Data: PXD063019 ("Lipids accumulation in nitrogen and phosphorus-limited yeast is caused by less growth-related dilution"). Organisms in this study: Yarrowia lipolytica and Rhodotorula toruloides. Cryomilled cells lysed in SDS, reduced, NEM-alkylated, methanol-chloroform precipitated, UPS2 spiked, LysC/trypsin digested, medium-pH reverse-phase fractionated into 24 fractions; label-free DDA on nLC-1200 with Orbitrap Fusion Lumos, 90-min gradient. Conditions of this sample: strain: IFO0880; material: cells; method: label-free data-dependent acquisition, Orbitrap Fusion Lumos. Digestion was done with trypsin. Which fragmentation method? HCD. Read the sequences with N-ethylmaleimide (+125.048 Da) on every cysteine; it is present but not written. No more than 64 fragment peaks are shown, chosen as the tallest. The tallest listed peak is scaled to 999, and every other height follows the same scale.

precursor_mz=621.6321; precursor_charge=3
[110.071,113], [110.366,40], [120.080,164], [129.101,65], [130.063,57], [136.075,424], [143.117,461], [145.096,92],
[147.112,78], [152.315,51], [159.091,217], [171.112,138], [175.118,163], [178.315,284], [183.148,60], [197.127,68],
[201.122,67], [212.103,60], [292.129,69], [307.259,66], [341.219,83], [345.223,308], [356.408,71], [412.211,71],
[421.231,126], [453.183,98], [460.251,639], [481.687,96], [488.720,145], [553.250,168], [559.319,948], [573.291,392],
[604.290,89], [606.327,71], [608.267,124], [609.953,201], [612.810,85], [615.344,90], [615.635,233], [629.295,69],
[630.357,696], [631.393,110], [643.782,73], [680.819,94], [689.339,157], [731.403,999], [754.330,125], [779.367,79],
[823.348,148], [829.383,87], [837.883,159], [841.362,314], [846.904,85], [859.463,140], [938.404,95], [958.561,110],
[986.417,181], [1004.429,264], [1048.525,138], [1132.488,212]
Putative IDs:
1. GLWEHMSYQTAVDVAR (confidence 0.99)
Precursor error: -2.0 ppm | Backbone bonds with an ion: 11 of 15 | Precursor neutral mass: 1861.874 Da | Residues the ladder does not order: G1-L2, W3-E4, H5-M6, V14-A15
Ions assigned:
H immonium: 110.071
Y immonium: 136.075
a2: 143.117
W immonium: 159.091
b2: 171.112
y1: 175.118
int(YQ): 292.129
y3: 345.223
y8-18^2: 421.231
y4: 460.251
y5: 559.319
b10-18^2: 608.267
parent-18^3: 615.635
y6: 630.357
b11-18^2: 643.782
y12-17^2: 680.819
y12^2: 689.339
y7: 731.403
b6: 754.330
b7-18: 823.348
y14-18^2: 837.883
b7: 841.362
y14^2: 846.904
y8: 859.463
b8-18: 986.417
b8: 1004.429
b9: 1132.488